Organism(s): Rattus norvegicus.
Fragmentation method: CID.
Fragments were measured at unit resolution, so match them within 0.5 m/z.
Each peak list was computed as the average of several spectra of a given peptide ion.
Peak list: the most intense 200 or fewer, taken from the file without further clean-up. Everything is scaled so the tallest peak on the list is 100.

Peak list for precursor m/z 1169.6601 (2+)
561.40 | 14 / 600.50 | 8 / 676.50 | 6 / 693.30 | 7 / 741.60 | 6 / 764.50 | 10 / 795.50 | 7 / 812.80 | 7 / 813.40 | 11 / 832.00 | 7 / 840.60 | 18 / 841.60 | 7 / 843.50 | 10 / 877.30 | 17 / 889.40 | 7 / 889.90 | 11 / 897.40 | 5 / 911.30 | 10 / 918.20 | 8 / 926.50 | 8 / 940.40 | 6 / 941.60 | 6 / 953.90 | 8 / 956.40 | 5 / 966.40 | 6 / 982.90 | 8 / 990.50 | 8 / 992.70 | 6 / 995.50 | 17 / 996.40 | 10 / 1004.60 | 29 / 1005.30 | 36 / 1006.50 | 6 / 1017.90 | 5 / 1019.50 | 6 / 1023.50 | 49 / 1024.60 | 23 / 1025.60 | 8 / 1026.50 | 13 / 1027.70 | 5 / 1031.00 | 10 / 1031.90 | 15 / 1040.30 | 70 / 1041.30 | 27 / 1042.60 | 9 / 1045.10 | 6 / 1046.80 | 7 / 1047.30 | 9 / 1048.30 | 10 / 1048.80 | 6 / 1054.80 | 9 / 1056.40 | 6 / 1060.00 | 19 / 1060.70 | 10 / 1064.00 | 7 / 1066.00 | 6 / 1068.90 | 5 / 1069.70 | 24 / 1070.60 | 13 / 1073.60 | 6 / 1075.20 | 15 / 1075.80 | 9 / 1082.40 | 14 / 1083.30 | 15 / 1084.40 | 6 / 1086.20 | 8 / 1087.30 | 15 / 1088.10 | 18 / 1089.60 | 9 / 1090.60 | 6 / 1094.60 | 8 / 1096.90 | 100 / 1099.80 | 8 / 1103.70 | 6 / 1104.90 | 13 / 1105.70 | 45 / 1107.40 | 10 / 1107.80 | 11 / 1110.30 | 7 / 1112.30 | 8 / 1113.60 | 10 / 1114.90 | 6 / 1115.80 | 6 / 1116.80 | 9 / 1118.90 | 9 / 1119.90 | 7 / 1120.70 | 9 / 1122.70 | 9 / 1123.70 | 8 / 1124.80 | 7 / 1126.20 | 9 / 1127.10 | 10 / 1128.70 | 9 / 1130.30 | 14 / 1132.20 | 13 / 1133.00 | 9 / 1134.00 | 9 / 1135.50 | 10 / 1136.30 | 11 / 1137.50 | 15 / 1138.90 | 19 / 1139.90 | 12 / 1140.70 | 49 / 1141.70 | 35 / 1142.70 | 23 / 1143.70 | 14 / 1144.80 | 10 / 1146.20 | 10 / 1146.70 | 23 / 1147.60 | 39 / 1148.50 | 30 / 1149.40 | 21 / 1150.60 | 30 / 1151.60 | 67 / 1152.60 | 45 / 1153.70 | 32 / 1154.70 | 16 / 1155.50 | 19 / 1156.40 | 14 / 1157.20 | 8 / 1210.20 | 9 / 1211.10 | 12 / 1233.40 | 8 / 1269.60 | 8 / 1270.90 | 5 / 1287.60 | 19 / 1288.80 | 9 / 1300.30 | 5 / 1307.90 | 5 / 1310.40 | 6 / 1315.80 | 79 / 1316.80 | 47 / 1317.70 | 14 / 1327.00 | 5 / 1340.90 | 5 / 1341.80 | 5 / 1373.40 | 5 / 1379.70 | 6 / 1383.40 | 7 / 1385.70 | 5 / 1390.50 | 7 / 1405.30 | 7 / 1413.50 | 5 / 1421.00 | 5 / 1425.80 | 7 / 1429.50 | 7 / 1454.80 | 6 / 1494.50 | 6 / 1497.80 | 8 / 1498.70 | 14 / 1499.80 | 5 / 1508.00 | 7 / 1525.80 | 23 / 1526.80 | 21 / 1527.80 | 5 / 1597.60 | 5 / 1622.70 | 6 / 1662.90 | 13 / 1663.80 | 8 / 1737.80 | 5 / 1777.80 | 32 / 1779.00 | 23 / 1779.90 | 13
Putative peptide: RLLTSGIVTQVFPLHDTEALK, confident, 99%
Modified residues: none; Elemental formula: C106H176N28O31; Calculated monoisotopic mass: 2337.3056 Da; Bonds covered: 10 of 20; Order taken from the database: R1-V8, V11-F12, T17-A19
Identified fragments:
y5: 561.40
y6: 676.50
y7: 813.40
b8: 840.60
b8 13C: 841.60
y8: 926.50
b9: 941.60
y9: 1023.50
y9 13C: 1024.60
b19++: 1040.30
b10: 1069.70
b10 13C: 1070.60
b20++: 1096.90
b11-H2O: 1150.60
b11-NH3: 1151.60
b11-NH3 13C: 1152.60
y11: 1269.60
b12: 1315.80
b12 13C: 1316.80
y12-H2O: 1379.70
y13: 1498.70
y13 13C: 1499.80
b14-H2O: 1508.00
b14: 1525.80
b14 13C: 1526.80
b15: 1662.90
b15 13C: 1663.80
b16: 1777.80
b16 13C: 1779.00